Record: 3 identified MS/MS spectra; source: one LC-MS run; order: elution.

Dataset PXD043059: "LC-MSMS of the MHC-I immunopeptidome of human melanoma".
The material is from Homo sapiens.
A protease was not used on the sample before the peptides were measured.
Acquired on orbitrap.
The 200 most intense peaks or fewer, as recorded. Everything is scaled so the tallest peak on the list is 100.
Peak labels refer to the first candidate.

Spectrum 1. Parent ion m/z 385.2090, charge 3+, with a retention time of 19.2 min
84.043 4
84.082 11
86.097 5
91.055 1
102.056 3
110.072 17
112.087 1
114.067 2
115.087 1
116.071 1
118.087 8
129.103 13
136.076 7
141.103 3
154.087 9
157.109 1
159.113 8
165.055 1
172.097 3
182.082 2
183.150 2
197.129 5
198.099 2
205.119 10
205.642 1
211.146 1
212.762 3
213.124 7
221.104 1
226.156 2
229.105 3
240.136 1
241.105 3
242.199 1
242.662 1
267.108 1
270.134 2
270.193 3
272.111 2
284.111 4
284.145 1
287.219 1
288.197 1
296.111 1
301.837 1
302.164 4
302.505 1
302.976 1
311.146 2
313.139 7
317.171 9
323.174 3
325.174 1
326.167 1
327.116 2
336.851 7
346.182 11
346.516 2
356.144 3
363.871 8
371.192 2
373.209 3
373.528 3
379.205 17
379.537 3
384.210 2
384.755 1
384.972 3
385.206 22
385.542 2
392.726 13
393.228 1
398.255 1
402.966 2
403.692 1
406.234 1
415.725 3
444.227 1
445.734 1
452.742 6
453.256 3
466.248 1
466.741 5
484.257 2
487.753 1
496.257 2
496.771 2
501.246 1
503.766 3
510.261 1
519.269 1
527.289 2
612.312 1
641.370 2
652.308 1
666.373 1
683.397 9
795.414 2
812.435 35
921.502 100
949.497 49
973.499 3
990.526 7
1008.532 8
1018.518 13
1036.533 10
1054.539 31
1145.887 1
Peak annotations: 118.087 y1; 205.119 y2; 270.193 b2; 398.255 b3; 527.289 b4; 683.397 b5; 812.435 b6; 949.497 b7; 1036.533 b8; 510.261 b4-NH3; 666.373 b5-NH3; 795.414 b6-NH3; 466.248 b7-H2O^2; 466.741 b7-NH3^2; 1018.518 b8-H2O; 242.199 a2; 921.502 a7; 1008.532 a8; 379.205 parent-H2O^3; 385.206 parent^3; 371.192 LQE internal; 84.043 immonium E-H2O; 86.097 immonium L/I; 102.056 immonium E; 110.072 immonium H; 112.087 immonium R-NH3; 379.537 parent-H2O^3 iso1; 385.542 parent^3 iso1
Proposed sequence: RLQEREHSV [confident]
Modifications: none
Organism: Homo sapiens

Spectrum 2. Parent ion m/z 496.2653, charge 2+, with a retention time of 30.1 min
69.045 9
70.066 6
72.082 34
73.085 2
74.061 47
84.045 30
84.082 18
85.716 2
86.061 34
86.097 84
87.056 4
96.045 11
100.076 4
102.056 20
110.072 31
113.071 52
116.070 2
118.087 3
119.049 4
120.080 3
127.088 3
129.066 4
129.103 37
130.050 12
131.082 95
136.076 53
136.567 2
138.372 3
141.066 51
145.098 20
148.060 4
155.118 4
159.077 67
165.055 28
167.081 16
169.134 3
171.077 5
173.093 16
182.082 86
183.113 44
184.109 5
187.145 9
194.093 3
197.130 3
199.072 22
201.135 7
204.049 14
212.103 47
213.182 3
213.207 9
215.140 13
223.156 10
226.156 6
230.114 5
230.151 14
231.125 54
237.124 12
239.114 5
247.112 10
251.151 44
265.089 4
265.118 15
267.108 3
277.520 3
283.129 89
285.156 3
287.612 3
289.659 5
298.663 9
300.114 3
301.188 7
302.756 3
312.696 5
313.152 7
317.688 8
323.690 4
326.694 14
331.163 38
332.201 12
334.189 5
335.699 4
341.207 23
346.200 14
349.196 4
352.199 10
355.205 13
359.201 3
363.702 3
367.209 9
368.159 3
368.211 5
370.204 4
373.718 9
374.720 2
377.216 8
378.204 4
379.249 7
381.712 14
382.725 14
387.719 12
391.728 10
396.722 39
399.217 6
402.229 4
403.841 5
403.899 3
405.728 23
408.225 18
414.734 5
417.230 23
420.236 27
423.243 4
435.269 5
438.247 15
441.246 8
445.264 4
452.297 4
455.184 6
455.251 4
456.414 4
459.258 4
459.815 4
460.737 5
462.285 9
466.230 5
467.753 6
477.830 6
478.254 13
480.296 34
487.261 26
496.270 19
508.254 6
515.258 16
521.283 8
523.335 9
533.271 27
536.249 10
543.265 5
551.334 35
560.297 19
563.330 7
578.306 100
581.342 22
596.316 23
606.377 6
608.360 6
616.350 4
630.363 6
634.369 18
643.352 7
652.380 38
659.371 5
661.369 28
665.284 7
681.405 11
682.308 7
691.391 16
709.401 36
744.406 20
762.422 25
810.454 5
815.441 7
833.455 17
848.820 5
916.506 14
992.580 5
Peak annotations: 182.082 y1; 283.129 y2; 533.271 y4; 661.369 y5; 762.422 y6; 381.712 y6^2; 833.455 y7; 417.230 y7^2; 467.753 y8^2; 159.077 b2; 230.114 b3; 331.163 b4; 459.258 b5; 596.316 b6; 298.663 b6^2; 709.401 b7; 355.205 b7^2; 810.454 b8; 405.728 b8^2; 265.118 y2-H2O; 378.204 y3-H2O; 515.258 y4-H2O; 744.406 y6-H2O; 815.441 y7-H2O; 408.225 y7-H2O^2; 141.066 b2-H2O; 212.103 b3-H2O; 313.152 b4-H2O; 441.246 b5-H2O; 578.306 b6-H2O; 289.659 b6-H2O^2; 691.391 b7-H2O; 346.200 b7-H2O^2; 396.722 b8-H2O^2; 131.082 a2; 681.405 a7; 487.261 parent-H2O^2; 496.270 parent^2; 145.098 TA-CO internal; 173.093 TA internal; 187.145 LT-CO internal; 197.130 LT-H2O internal; 215.140 LT internal; 223.156 HL-CO internal; 230.151 TK internal; 251.151 HL internal; 301.188 ATK internal; 334.189 HLT-H2O internal; 352.199 HLT internal; 367.209 TKH internal; 379.249 KHL internal; 438.247 ATKH internal; 480.296 TKHL internal; 74.061 immonium T; 84.082 immonium K-NH3; 86.097 immonium L/I; 110.072 immonium H; 136.076 immonium Y; 368.211 TKH internal iso1
Proposed sequence: GTATKHLTY [confident]
Modifications: none
Organism: Homo sapiens

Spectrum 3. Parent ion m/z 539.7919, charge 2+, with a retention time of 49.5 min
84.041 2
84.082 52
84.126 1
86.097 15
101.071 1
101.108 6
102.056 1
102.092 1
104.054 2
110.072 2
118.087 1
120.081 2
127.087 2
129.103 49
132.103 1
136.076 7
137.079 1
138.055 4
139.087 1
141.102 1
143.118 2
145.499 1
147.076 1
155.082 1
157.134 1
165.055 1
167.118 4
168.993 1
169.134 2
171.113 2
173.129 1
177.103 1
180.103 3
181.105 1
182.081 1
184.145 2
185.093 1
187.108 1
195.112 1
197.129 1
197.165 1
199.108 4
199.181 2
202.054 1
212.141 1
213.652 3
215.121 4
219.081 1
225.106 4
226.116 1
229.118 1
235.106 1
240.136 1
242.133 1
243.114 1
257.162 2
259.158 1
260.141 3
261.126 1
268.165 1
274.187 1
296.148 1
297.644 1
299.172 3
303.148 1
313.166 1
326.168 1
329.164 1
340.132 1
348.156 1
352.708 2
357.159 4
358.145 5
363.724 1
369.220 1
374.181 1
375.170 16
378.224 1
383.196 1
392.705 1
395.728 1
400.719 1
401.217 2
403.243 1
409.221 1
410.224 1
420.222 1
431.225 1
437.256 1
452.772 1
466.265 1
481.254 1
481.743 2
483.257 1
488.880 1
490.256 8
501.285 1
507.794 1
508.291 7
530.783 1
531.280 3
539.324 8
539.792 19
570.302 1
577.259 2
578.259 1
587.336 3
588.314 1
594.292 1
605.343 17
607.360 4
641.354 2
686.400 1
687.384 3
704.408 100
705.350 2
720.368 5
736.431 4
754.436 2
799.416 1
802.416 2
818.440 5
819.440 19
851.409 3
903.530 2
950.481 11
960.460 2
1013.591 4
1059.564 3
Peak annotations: 118.087 y1; 274.187 y2; 437.256 y3; 508.291 y4; 607.360 y5; 704.408 y6; 352.708 y6^2; 819.440 y7; 950.481 y8; 260.141 b2; 375.170 b3; 481.254 b8^2; 257.162 y2-NH3; 420.222 y3-NH3; 687.384 y6-NH3; 802.416 y7-NH3; 401.217 y7-H2O^2; 242.133 b2-H2O; 243.114 b2-NH3; 357.159 b3-H2O; 358.145 b3-NH3; 101.108 a1; 530.783 parent-H2O^2; 531.280 parent-NH3^2; 539.792 parent^2; 143.118 VA-CO internal; 169.134 PV-CO internal; 171.113 VA internal; 197.129 PV internal; 268.165 PVA internal; 383.196 DPVA internal; 587.336 PVAYR internal; 84.082 immonium K-NH3; 104.054 immonium M; 136.076 immonium Y; 137.079 immonium Y iso1
Proposed sequence: KMDPVAYRV [confident]
Modifications: none
Organism: Homo sapiens